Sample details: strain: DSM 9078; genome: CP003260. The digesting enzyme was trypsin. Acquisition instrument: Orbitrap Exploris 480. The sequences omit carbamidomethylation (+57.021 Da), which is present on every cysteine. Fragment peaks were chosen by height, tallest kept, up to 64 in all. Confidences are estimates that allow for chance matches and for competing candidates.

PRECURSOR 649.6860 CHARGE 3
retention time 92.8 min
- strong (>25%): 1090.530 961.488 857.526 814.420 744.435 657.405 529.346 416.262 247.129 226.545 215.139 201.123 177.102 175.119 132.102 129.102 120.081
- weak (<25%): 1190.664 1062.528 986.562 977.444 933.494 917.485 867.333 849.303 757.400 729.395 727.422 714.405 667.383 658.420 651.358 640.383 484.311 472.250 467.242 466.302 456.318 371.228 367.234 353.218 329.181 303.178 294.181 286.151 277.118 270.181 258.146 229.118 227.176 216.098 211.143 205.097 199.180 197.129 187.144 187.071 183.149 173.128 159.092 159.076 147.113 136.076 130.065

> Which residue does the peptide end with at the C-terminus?
Arginine [R].

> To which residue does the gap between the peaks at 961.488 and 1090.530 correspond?
The gap amounts to 129.042; the matching residue is glutamate (E) at residue mass 129.043.

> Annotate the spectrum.
120.081: imm F; 159.092: imm W; 173.128: a(2); 175.119: y(1); 177.102: internal-GF-CO; 199.180: internal-LI-CO; 201.123: b(2); 205.097: internal-GF; 216.098: internal-SQ; 227.176: internal-LI; 277.118: internal-FE; 286.151: y(2)-NH3; 303.178: y(2); 329.181: internal-LSQ; 416.262: y(3); 472.250: b(4); 529.346: y(4); 640.383: y(5)-NH3; 657.405: y(5); 729.395: y(12)-H2O++; 744.435: y(6); 757.400: b(6); 814.420: b(7); 857.526: y(7); 917.485: y(15)++; 933.494: a(8); 961.488: b(8); 986.562: y(8); 1090.530: b(9)

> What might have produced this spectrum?
ISDRWVGFELSQLIQR
Probability: 0.99
Not ruled out: nothing close